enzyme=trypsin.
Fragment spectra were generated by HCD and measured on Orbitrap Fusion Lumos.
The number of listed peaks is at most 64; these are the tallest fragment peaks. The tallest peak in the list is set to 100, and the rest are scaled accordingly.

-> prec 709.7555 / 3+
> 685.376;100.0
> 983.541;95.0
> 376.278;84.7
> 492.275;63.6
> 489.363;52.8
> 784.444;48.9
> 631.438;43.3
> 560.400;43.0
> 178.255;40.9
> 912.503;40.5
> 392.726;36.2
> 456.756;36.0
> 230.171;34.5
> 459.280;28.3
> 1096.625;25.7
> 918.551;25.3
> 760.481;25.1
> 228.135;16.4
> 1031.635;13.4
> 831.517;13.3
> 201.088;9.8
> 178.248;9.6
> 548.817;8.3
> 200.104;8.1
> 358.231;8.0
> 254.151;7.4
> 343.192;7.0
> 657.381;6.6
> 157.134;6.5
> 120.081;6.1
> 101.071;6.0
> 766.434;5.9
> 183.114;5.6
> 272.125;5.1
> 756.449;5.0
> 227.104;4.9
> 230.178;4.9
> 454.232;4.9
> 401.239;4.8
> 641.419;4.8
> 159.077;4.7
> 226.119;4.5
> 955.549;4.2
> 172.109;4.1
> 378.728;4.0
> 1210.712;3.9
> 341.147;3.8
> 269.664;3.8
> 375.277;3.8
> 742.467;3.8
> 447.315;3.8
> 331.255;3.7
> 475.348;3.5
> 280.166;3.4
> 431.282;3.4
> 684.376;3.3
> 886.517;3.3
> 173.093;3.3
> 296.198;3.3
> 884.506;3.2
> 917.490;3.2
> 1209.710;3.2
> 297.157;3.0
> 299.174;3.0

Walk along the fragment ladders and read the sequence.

At charge 3+, a precursor m/z of 709.7555 gives a neutral mass of 2126.245 Da.

The y ions, taken from the C-terminus, build up from water plus a proton (19.018):
y1 376.278: +357.260 = K(+229.16)
y2 489.363: +113.085 = L/I
y3 560.400: +71.037 = A
y4 631.438: +71.038 = A
y5 760.481: +129.043 = E
y6 831.517: +71.036 = A
y7 918.551: +87.034 = S
y8 1031.635: +113.084 = L/I
The last y ion falls 1095.62 short of MH+, which corresponds to an unassigned stretch

From a start of one proton (1.007), the b ions read from the N-terminal end:
b1 358.231: +357.224 = Q with the terminal +229.16
b2 459.280: +101.049 = T
b4 685.376: +226.096 = a gap that could be E + P
b5 784.444: +99.068 = V
b6 912.503: +128.059 = Q
b7 983.541: +71.038 = A
b8 1096.625: +113.084 = L/I
b9 1209.710: +113.085 = L/I

Together the steps give [+229.1629]-QT<226.096>VQALLSAEAALK[+229.1629], with each open stretch written as its mass. Leu and Ile weigh the same, so both are written L.

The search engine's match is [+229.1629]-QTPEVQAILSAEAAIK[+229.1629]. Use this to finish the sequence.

- PE: calculated 226.095, observed 226.096
Its calculated mass is 2126.235 Da, and the precursor gives 2126.245.

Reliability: near certain
Peak assignments: Imm-Q 101.071; internal SA 159.077; internal QA-CO 172.109; internal AE-CO 173.093; internal QA 200.104; internal AE 201.088; internal PE 227.104; internal VQ 228.135; tag ion 230.171; internal AEA 272.125; internal VQA 299.174; b1 358.231; y1 376.278; a2 431.282; internal PEVQ 454.232; b2 459.280; y2 489.363; y3 560.400; y4 631.438; a4 657.381; b4 685.376; y5-H2O 742.467; a5 756.449; y5 760.481; b5-H2O 766.434; b5 784.444; y6 831.517; a6 884.506; b6 912.503; y7 918.551; a7 955.549; b7 983.541; y8 1031.635; b8 1096.625; b9 1209.710; b9 M+1 1210.712